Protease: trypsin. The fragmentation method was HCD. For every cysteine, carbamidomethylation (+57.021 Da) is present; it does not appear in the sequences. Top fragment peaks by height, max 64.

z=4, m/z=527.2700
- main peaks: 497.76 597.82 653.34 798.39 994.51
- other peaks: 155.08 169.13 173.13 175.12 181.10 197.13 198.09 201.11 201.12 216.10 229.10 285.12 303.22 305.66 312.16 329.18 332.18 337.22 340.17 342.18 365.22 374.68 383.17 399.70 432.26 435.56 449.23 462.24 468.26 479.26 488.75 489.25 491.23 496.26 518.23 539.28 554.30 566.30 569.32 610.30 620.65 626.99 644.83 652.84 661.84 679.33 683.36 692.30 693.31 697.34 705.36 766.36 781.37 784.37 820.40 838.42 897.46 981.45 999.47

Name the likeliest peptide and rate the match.
MPPGINSSQSLPVDNHEKR, 0.98

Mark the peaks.
internal-PG: 155.08
internal-PV-CO: 169.13
internal-SL-CO: 173.13
y1+: 175.12
internal-PV: 197.13
internal-SQ-H2O: 198.09
a2+: 201.11
internal-SL: 201.12
internal-SQ: 216.10
b2+: 229.10
y2+: 303.22
internal-PVD: 312.16
internal-QSL: 329.18
y8+++: 332.18
y5++: 342.18
internal-PPGI: 365.22
b4+: 383.17
y6++: 399.70
y3+: 432.26
y7++: 449.23
a5+: 468.26
internal-PPGIN: 479.26
y8-H2O++: 488.75
y8-NH3++: 489.25
b5+: 496.26
y8++: 497.76
y9++: 554.30
internal-PPGINS: 566.30
y4+: 569.32
y10++: 597.82
b6+: 610.30
y11-H2O++: 652.84
y11-NH3++: 653.34
y11++: 661.84
b7-H2O+: 679.33
y5+: 683.36
internal-PVDNHE: 692.30
b7+: 697.34
y12++: 705.36
b8-H2O+: 766.36
b8+: 784.37
y6+: 798.39
y7+: 897.46
b10-H2O+: 981.45
y8+: 994.51
b10+: 999.47

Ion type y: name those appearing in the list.
y1, y2, y3, y4, y5, y6, y7, y8, y9, y10, y11 and y12.

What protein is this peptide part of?
Cilia- and flagella-associated protein 47 (CFAP47, Q6ZTR5), residues 1605 to 1623.

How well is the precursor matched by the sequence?
Error in ppm: +8.8 (calculated m/z 527.2654).

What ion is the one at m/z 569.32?
The identity of the m/z 569.32 peak is y4+: the last 4 residues (HEKR), charge 1+.